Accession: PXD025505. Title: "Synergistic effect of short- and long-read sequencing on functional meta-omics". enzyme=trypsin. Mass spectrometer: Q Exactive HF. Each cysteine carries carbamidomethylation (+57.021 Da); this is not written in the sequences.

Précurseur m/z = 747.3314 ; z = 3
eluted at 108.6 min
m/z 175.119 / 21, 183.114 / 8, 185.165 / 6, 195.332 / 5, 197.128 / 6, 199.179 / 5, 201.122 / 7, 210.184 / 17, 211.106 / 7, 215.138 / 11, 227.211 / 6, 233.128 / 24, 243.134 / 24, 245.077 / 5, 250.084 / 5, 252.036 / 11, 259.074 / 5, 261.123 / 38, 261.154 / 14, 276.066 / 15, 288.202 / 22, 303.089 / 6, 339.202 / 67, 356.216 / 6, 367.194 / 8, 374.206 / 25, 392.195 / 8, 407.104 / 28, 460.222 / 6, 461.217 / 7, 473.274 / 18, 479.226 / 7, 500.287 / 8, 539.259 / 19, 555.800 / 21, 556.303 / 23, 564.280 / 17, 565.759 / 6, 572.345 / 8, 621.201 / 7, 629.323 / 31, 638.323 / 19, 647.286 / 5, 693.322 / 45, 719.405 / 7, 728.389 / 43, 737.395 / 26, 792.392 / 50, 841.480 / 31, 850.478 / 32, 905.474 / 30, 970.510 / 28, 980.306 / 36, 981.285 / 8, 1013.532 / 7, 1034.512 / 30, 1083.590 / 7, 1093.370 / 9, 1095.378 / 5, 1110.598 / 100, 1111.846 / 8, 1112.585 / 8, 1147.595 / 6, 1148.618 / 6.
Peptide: CDMVDDEELLDLVEM(+15.99)EIR
Match confidence: 99%
Elemental formula: C91H150N22O37S3; Calculated monoisotopic mass: 2238.9694 Da; Bonds covered: 9 of 17; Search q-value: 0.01; Order not fixed by the main ion series: C1-D2, V4-D5, D6-D11, M15-E16
Peak assignments: 792.392 y6, 693.322 y5, 728.389 y6-CH4SO, 629.323 y5-CH4SO, 841.480 y7-CH4SO, 905.474 y7, 407.104 b3, 288.202 y2, 175.119 y1, 564.280 y4, 276.066 b2, 621.201 b5, 356.216 internal ELL
Probably co-isolated: QVGVPYIVVFMNK (2+, m/z 747.41): 261.154 y2, 392.195 y3, 737.395 y6, 850.478 y7, 1110.598 y9